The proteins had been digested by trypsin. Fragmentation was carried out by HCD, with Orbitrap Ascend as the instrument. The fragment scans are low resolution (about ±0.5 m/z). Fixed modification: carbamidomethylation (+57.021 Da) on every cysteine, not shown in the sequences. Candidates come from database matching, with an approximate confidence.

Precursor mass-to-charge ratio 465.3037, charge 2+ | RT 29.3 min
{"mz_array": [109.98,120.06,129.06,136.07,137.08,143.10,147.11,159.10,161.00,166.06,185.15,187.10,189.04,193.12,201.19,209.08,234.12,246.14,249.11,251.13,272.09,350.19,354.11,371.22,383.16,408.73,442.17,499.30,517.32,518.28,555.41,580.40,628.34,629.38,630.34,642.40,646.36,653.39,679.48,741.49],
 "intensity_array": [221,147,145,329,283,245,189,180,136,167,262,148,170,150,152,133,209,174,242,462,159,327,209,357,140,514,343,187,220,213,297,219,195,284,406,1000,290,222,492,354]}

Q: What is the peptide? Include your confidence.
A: IHVILAQK[+8.0142] (0.99)

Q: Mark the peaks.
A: 408.73 (y7++) | 679.48 (y6) | 251.13 (b2) | 350.19 (b3) | 629.38 (b6-H2O) | 109.98 (imm(H)) | 580.40 (y5) | 234.12 (y4++ or b2-NH3) | 354.11 (y3)

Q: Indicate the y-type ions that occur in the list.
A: y3, y5, y6 and y7.

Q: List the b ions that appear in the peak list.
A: b2 and b3.

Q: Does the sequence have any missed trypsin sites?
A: Missed cleavages: none.

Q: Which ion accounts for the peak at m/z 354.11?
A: That peak, m/z 354.11, is y3: the last 3 residues (AQK), charge 1+.